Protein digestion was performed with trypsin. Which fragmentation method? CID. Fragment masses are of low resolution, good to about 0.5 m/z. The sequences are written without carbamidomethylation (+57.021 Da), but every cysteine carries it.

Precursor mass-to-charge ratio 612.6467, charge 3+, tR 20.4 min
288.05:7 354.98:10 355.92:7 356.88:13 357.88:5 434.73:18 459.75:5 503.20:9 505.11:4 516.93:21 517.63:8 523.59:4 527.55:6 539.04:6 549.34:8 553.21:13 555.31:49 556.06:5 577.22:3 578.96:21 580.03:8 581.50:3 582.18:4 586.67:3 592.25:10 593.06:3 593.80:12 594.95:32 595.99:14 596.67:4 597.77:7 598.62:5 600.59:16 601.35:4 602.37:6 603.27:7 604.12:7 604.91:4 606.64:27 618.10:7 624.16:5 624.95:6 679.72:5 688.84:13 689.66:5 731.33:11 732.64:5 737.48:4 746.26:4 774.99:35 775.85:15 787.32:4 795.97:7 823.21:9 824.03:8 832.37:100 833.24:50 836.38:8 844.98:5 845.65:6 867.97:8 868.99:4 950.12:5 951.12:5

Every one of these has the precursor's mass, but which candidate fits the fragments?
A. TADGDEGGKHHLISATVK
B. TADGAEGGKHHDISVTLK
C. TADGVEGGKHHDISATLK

Select A (TADGDEGGKHHLISATVK).

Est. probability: 0.99
Identified fragments: y7 at 731.33, y8^2 at 434.73, y9^2 at 503.20, y13^2 at 688.84, y15^2 at 774.99, y16^2 at 832.37, y16^3 at 555.31, y17^2 at 867.97, b3 at 288.05, b11^2 at 553.21, b16^2 at 795.97, precursor-H2O^3 at 606.64